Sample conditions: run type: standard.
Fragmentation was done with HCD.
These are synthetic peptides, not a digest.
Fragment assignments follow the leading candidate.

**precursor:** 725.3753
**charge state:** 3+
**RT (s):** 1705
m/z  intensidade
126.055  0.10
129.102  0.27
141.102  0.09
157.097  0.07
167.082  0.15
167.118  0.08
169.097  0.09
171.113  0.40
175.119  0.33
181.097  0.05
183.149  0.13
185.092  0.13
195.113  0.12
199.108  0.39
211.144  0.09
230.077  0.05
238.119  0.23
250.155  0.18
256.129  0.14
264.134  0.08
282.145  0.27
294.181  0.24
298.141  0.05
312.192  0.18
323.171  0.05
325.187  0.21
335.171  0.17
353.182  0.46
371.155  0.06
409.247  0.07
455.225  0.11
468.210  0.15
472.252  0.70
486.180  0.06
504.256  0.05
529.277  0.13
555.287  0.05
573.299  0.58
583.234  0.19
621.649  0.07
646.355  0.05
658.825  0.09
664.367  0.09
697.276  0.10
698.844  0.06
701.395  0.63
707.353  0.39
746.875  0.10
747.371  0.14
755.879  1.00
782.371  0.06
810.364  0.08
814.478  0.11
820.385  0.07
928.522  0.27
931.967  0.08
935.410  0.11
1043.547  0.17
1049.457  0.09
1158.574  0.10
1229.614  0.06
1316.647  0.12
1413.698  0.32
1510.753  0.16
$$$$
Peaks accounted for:
755.879 y_14(2+)
472.252 y_4
701.395 y_6
573.299 y_5
353.182 internal PPSA
171.113 a_2
199.108 b_2
707.353 y_13(2+)
175.119 y_1
1413.698 y_13
928.522 y_8
282.145 internal PPS
294.181 b_3-18
238.119 internal PSA-18
583.234 internal PPSADD
312.192 b_3
1043.547 y_9
1510.753 y_14
468.210 internal PPSAD
167.082 internal PS-18
747.371 y_14-17(2+)
256.129 internal PSA
185.092 internal PS
183.149 internal PL-28
1316.647 y_12
195.113 internal PP
455.225 y_4-17
814.478 y_7
1158.574 y_10
746.875 y_14-18(2+)
664.367 b_7
211.144 internal PL
169.097 internal AP
658.825 y_12(2+)
141.102 internal AP-28
264.134 internal PPS-18
167.118 internal PP-28
931.967 y_18(2+)
157.097 internal PS-28
409.247 b_4
621.649 y_18(3+)
371.155 internal PSAD
486.180 internal PSADD
1229.614 y_11
698.844 y_13-17(2+)
555.287 y_5-18
230.077 internal DN
646.355 b_7-18
298.141 internal PAE
181.097 b_2-18
Rank 1: TPLPPSAPPSADDNIKTPAER
Estimated probability: 0.99
Alternative assignments: -
Elemental formula: C94H152N26O33
Explained intensity: 85%
Neutral mass: 2173.104 Da
Stretches of unproven order: T1-P2, P5-A7, P18-E20